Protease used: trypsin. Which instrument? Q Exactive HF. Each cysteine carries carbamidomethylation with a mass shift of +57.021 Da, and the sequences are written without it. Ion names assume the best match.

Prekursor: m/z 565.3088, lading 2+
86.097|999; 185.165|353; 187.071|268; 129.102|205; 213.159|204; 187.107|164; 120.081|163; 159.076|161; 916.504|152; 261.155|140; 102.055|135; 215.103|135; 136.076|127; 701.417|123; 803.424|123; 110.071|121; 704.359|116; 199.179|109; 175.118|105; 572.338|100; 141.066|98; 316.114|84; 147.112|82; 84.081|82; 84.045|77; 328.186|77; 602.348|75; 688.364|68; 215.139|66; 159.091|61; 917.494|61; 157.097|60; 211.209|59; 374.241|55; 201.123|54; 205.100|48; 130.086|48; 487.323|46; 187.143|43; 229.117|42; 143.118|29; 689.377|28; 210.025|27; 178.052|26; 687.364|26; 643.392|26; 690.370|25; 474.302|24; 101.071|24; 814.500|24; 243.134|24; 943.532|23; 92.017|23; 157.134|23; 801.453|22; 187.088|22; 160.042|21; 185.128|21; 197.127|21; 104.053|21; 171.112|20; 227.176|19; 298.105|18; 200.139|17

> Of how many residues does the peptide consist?
10 residues long.

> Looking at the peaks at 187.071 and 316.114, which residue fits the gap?
The peaks are 129.043 apart, matching glutamate (E) with residue mass 129.043.

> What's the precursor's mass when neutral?
Using (m/z − 1.00728) × 2, the mass is 1128.603 Da.

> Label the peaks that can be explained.
147.112 -> y1 +K | 261.155 -> y2 +N | 374.241 -> y3 +I | 487.323 -> y4 +L | 602.348 -> y5 +D | 701.417 -> y6 +V | 814.500 -> y7 +I | 187.071 -> b2 +GE | 316.114 -> b3 +E | 129.102 -> y1-H2O | 130.086 -> y1-NH3 | 298.105 -> b3-H2O | 159.076 -> a2 | 328.186 -> IVD internal | 84.045 -> E-H2O immonium | 84.081 -> K-NH3 immonium | 86.097 -> L/I immonium | 102.055 -> E immonium

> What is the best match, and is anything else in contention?
GEEIVDLINK
Chance of being right: 99%